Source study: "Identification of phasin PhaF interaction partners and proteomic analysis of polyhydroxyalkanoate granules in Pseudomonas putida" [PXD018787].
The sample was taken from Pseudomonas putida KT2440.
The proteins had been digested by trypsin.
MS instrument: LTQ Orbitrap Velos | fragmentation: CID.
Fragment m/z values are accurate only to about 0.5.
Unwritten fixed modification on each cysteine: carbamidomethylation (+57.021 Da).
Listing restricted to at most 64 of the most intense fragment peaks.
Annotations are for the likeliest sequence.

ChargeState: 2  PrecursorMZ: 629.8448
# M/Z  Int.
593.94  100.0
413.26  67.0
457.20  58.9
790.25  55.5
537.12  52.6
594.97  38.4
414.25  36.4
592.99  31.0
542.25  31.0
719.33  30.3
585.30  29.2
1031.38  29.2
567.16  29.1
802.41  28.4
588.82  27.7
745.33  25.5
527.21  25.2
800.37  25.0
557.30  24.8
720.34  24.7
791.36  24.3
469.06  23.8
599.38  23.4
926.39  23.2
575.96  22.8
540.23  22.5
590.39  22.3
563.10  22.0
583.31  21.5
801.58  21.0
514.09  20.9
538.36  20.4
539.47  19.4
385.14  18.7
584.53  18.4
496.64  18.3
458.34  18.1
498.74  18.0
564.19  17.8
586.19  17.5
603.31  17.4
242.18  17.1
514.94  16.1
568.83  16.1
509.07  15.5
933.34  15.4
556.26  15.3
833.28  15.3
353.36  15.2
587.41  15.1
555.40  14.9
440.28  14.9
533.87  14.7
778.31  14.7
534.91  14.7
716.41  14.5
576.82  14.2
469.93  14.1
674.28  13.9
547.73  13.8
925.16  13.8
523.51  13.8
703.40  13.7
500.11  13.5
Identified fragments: 457.20 [y4], 556.26 [y5], 719.33 [y6], 790.25 [y7], 1031.38 [y10], 469.06 [b5], 540.23 [b6], 703.40 [b7], 802.41 [b8], 458.34 [y4 isotope], 791.36 [y7 isotope]
Top hit: VQAGIAYVPQGR (probable, 90%)
Modified residues: none
Calculated mass: 1257.6830 Da
Error: -6.3 ppm
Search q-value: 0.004
Source protein: Urea ABC transporter, ATP-binding protein (urtE, Q88DI0)
Species: Pseudomonas putida
Precursor neutral mass: 1257.675 Da
Residues whose order the peaks leave open: V1-Q2, A3-I5, P9-R12